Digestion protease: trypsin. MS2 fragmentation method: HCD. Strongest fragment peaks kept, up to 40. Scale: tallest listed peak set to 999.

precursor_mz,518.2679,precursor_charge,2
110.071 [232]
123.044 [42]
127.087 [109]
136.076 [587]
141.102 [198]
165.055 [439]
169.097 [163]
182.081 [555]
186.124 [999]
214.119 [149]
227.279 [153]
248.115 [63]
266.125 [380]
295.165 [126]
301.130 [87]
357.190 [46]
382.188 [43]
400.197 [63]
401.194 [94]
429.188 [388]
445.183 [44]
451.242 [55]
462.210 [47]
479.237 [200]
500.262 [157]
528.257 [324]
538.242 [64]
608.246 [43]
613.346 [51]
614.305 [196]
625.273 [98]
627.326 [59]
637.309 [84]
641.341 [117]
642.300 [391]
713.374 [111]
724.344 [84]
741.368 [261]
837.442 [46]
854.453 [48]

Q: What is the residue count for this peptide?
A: A total of 9 residues.

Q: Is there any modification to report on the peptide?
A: No modification to report.

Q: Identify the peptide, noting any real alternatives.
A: NVGAHYVLY
Match probability: 99%
Competing matches: none in contention

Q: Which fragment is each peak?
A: 110.071 = Imm-H, 136.076 = Imm-Y, 182.081 = y1, 186.124 = a2, 214.119 = b2, 266.125 = int. GAH, 295.165 = y2, 301.130 = int. HY, 400.197 = int. HYV, 429.188 = int. GAHY, 451.242 = a5, 462.210 = b5-NH3, 479.237 = b5, 614.305 = a6, 625.273 = b6-NH3, 642.300 = b6, 713.374 = a7, 724.344 = b7-NH3, 741.368 = b7, 854.453 = b8

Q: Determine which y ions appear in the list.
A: y1 and y2.